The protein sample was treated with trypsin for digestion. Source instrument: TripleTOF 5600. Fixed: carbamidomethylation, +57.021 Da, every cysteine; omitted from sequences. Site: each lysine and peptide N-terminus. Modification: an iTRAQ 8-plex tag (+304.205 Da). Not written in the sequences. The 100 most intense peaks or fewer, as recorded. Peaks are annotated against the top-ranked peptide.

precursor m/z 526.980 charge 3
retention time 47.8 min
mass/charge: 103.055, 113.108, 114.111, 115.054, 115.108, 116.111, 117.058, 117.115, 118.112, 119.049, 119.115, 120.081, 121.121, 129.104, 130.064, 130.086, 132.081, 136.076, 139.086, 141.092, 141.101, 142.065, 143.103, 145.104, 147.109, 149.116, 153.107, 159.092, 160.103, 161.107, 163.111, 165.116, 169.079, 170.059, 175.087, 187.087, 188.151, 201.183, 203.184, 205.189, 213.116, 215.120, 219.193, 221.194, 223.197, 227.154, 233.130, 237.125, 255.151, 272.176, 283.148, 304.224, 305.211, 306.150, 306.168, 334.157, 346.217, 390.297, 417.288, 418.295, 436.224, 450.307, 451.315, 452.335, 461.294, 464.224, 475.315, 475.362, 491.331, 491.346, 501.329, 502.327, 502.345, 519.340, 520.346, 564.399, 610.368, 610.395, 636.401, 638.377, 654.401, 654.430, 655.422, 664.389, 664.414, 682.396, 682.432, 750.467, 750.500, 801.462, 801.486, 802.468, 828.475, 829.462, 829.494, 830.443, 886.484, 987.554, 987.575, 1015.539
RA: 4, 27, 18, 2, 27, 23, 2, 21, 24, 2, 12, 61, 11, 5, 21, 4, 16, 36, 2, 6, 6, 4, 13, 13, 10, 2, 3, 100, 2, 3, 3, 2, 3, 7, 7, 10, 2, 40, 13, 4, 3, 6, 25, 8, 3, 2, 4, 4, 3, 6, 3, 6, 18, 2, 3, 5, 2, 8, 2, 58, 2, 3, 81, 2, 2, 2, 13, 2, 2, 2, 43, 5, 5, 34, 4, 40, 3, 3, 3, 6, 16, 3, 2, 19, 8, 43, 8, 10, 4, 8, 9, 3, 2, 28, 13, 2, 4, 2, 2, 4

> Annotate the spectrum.
451.315 [y1], 564.399 [y2], 750.467 [y3], 418.295 [b1], 519.340 [b2], 682.396 [b3], 829.462 [b4], 1015.539 [b5], 501.329 [b2-H2O], 664.389 [b3-H2O], 390.297 [a1], 491.346 [a2], 654.401 [a3], 987.554 [a5], 136.076 [Imm-Y], 159.092 [Imm-W], 305.211 [whole tag], 113.108 [reporter ion], 114.111 [reporter ion], 115.108 [reporter ion], 116.111 [reporter ion], 117.115 [reporter ion], 118.112 [reporter ion], 119.115 [reporter ion], 121.121 [reporter ion], 520.346 [b2+i]

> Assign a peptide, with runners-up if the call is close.
ITYFWIK (very high)

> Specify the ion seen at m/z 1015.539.
That's b5 at m/z 1015.539, in other words the first 5 residues (ITYFW), charge 1+.

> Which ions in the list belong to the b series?
b1, b2, b3, b4 and b5.